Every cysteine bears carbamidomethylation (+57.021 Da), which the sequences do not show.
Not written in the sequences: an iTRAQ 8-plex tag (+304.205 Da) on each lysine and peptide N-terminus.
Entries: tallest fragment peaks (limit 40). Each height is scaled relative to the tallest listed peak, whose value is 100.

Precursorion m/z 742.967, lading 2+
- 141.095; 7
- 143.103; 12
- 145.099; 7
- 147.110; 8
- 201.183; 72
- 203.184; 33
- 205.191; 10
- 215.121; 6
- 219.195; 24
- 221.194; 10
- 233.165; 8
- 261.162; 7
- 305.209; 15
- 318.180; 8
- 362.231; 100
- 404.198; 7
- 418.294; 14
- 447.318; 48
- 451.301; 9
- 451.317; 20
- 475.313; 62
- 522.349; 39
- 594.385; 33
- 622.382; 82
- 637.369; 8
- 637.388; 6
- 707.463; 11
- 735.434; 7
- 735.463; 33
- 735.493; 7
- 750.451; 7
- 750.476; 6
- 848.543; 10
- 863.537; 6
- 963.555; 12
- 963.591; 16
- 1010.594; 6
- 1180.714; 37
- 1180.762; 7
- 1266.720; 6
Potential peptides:
#1 GLFIIDAK (confidence 0.99)
Mods: only the fixed ones; Elemental formula: C56[13C]14H117N15[15N]2O17; Calculated monoisotopic mass: 1483.9224 Da; Intensity explained: 59%; Cleavages seen: 7 of 7; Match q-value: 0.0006; Order not shown by the fragments: none
Marked peaks:
m/z 305.209: intact tag
m/z 362.231: b1
m/z 447.318: a2
m/z 451.317: y1
m/z 475.313: b2
m/z 522.349: y2
m/z 594.385: a3
m/z 622.382: b3
m/z 637.388: y3
m/z 735.463: b4
m/z 750.476: y4
m/z 848.543: b5
m/z 863.537: y5
m/z 963.591: b6
m/z 1010.594: y6

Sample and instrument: Sampled organism(s): Rattus norvegicus. Sample conditions: strain: Sprague-Dawley; material: whole brain tissue; time: 24 h after surgery; mixed groups: cecal ligation and puncture sepsis and sham surgery. The proteins had been digested by trypsin. The mass spectrometer was TripleTOF 5600.